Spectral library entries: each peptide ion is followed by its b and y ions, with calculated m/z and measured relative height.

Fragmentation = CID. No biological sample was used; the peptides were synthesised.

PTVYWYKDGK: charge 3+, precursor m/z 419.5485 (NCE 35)
147.113 1 y1
160.084 1 y3 2+
199.108 4 b2
204.134 26 y2
224.132 1 y4 2+
298.176 2 b3
305.663 1 y5 2+
319.161 3 y3
398.703 2 y6 2+
447.256 3 y4
461.239 2 b4
469.742 1 b7 2+
480.235 7 y7 2+
527.256 100 b8 2+
529.769 15 y8 2+
555.766 1 b9 2+
580.293 29 y9 2+
610.320 5 y5
647.319 2 b5
796.399 3 y6
810.382 1 b6
938.477 1 b7
959.462 2 y7
1058.531 1 y8

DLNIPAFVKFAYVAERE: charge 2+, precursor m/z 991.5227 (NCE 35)
304.162 2 y2
343.161 10 b3
433.204 2 y3
456.245 4 b4
504.241 5 y4
553.298 1 b5
556.790 1 y9 2+
573.321 1 b10 2+
603.310 5 y5
606.325 1 y10 2+
608.840 1 b11 2+
624.335 1 b6
679.859 2 y11 2+
690.372 4 b12 2+
715.377 1 y12 2+
763.904 45 y13 2+
766.373 10 y6
771.404 3 b7
775.424 1 b14 2+
820.446 11 y14 2+
837.410 14 y7
870.472 5 b8
877.467 5 y15 2+
917.996 9 b16 2+
934.009 31 y16 2+
984.479 14 y8
998.567 1 b9
1112.573 25 y9
1145.635 3 b10
1211.642 14 y10
1216.672 3 b11
1358.710 8 y11
1379.736 3 b12
1429.747 6 y12
1478.804 1 b13
1526.800 100 y13
1549.841 1 b14
1639.884 1 y14
1678.884 1 b15
1753.927 1 y15
1834.985 1 b16

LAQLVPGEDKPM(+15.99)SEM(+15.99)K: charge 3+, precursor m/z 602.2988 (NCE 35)
185.128 1 b2
212.099 1 y3 2+
294.148 1 y2
313.187 5 b3
377.659 1 y6 2+
423.191 1 y3
426.271 5 b4
441.707 1 y7 2+
499.220 1 y8 2+
510.223 1 y4
525.340 24 b5
526.293 5 b10 2+
563.741 1 y9 2+
574.819 1 b11 2+
592.252 1 y10 2+
622.392 1 b6
640.779 100 y11 2+
657.258 1 y5
679.414 1 b7
690.313 22 y12 2+
691.853 3 b13 2+
746.855 25 y13 2+
754.311 1 y6
808.456 1 b8
810.884 15 y14 2+
846.403 3 y15 2+
882.406 1 y7
923.483 1 b9
997.433 1 y8
1280.550 1 y11

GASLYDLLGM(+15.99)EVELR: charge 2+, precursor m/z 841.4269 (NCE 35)
288.203 14 y2
329.182 2 b4
417.246 35 y3
425.210 1 y7 2+
481.752 1 y8 2+
492.245 5 b5
516.314 12 y4
538.294 1 y9 2+
607.272 7 b6
645.357 19 y5
677.340 4 y11 2+
720.356 22 b7
733.882 6 y12 2+
777.398 9 y13 2+
792.392 23 y6
833.440 21 b8
849.413 100 y7
890.462 10 b9
962.498 49 y8
1037.497 11 b10
1075.582 19 y9
1166.540 10 b11
1190.609 32 y10
1265.608 41 b12
1353.672 14 y11
1394.651 21 b13
1466.756 1 y12
1507.735 20 b14